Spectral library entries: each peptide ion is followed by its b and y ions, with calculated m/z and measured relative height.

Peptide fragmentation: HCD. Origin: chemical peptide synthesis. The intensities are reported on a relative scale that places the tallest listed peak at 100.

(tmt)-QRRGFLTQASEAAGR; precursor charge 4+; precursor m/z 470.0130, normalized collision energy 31
-----
(152.092,1.0) y3++
(175.119,8.0) y1
(187.611,4.0) y4++
(232.140,19.0) y2
(292.178,1.0) b5+++
(295.648,5.0) y6++
(303.178,46.0) y3
(329.873,2.0) b6+++
(335.719,1.0) b3++
(363.556,9.0) b7+++
(364.230,2.0) b4++
(374.215,97.0) y4
(406.242,100.0) b8+++
(429.921,59.0) b9+++
(437.764,1.0) b5++
(458.932,34.0) b10+++
(494.306,4.0) b6++
(501.946,24.0) b11+++
(503.257,50.0) y5
(525.625,6.0) b12+++
(544.830,11.0) b7++
(590.289,45.0) y6
(608.859,47.0) b8++
(644.378,21.0) b9++
(661.326,16.0) y7
(687.894,9.0) b10++
(752.415,11.0) b11++
(787.934,1.0) b12++
-----

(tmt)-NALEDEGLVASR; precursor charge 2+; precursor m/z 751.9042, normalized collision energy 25
-----
(175.119,15.0) y1
(262.151,6.0) y2
(333.188,8.0) y3
(344.213,22.0) b1
(415.250,21.0) b2
(432.257,3.0) y4
(528.334,14.0) b3
(602.362,28.0) y6
(657.377,21.0) b4
(731.405,100.0) y7
(772.404,97.0) b5
(846.432,21.0) y8
(901.446,20.0) b6
(958.468,10.0) b7
(975.474,13.0) y9
(1071.552,12.0) b8
(1088.558,13.0) y10
(1159.595,12.0) y11
(1170.620,11.0) b9
(1241.657,6.0) b10
-----

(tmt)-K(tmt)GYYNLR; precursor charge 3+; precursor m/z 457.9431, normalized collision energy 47
-----
(175.119,100.0) y1
(288.203,12.0) y2
(294.218,13.0) b1++
(322.728,31.0) b2++
(402.246,8.0) y3
(404.260,54.0) b3++
(485.792,16.0) b4++
(542.813,10.0) b5++
(565.309,11.0) y4
(587.428,4.0) b1
(728.373,4.0) y5
(785.394,19.0) y6
(807.513,4.0) b3
-----

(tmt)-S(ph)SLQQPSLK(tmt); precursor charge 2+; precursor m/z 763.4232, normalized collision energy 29
-----
(376.276,33.0) y1
(397.169,21.0) b1
(484.201,3.0) b2
(489.360,8.0) y2
(576.392,5.0) y3
(597.285,13.0) b3
(673.445,100.0) y4
(725.343,20.0) b4
(801.503,19.0) y5
(853.402,34.0) b5
(929.562,12.0) y6
(1042.646,7.0) y7
(1129.678,14.0) y8
(1150.571,3.0) b8
-----

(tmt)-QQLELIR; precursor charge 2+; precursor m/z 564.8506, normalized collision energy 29
-----
(175.119,100.0) y1
(288.203,5.0) y2
(358.229,28.0) b1
(401.287,54.0) y3
(486.287,20.0) b2
(530.330,6.0) y4
(599.371,19.0) b3
(643.414,10.0) y5
(728.414,90.0) b4
(771.472,26.0) y6
(841.498,87.0) b5
(954.582,58.0) b6
-----

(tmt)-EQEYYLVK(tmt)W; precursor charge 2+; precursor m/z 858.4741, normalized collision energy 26
-----
(359.213,24.0) b1
(487.271,9.0) b2
(562.355,40.0) y2
(616.314,25.0) b3
(661.423,17.0) y3
(756.429,100.0) b8++
(774.508,20.0) y4
(779.377,25.0) b4
(937.571,23.0) y5
(942.441,28.0) b5
(1055.525,35.0) b6
(1100.634,23.0) y6
(1154.593,37.0) b7
(1229.677,15.0) y7
(1357.735,21.0) y8
-----

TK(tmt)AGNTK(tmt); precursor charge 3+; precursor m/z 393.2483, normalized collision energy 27
-----
(239.165,7.0) y2++
(294.189,5.0) b4++
(351.211,13.0) b5++
(376.276,67.0) y1
(401.735,5.0) b6++
(459.313,100.0) b2
(477.323,59.0) y2
(530.350,30.0) b3
(538.845,9.0) y6++
(587.371,28.0) b4
(591.366,26.0) y3
(648.388,17.0) y4
(701.414,5.0) b5
(719.425,7.0) y5
-----

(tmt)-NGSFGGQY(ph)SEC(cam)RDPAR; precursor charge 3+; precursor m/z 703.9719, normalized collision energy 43
-----
(175.119,47.0) y1
(246.156,2.0) y2
(343.209,100.0) y3
(344.213,21.0) b1
(387.687,4.0) y6++
(401.235,6.0) b2
(458.236,3.0) y4
(488.267,14.0) b3
(635.335,6.0) b4
(692.357,6.0) b5
(749.378,6.0) b6
(826.840,1.0) b12++
(877.437,4.0) b7
(884.353,3.0) b13++
-----

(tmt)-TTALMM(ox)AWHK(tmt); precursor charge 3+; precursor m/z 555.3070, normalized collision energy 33
-----
(257.171,83.0) y2++
(331.218,3.0) b1
(350.211,30.0) y3++
(376.276,73.0) y1
(385.729,12.0) y4++
(432.266,2.0) b2
(459.247,7.0) y5++
(503.303,16.0) b3
(513.335,100.0) y2
(524.767,3.0) y6++
(616.387,38.0) b4
(644.823,3.0) b9++
(699.414,17.0) y3
(747.427,26.0) b5
(770.451,8.0) y4
(894.463,7.0) b6
(917.486,1.0) y5
(965.500,13.0) b7
(1151.579,3.0) b8
-----

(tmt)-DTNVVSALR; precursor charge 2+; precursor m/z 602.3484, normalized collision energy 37
-----
(175.119,100.0) y1
(288.203,8.0) y2
(345.197,31.0) b1
(359.240,2.0) y3
(430.253,2.0) y8++
(446.272,7.0) y4
(545.341,7.0) y5
(560.288,28.0) b3
(644.409,5.0) y6
(659.356,47.0) b4
(758.425,28.0) b5
(845.457,19.0) b6
(859.500,27.0) y8
(916.494,21.0) b7
(1029.578,13.0) b8
-----

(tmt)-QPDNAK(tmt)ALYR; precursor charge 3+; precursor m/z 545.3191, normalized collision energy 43
-----
(175.119,79.0) y1
(338.182,9.0) y2
(358.229,100.0) b1
(440.284,5.0) y5++
(451.266,5.0) y3
(455.282,3.0) b2
(475.803,5.0) y6++
(522.303,11.0) y4
(532.824,63.0) y7++
(556.827,36.0) b6++
(570.308,30.0) b3
(590.338,6.0) y8++
(592.345,39.0) b7++
(638.864,75.0) y9++
(648.887,12.0) b8++
(684.351,12.0) b4
(730.419,12.0) b9++
(879.561,2.0) y5
(1064.641,4.0) y7
(1179.668,1.0) y8
(1276.721,12.0) y9
-----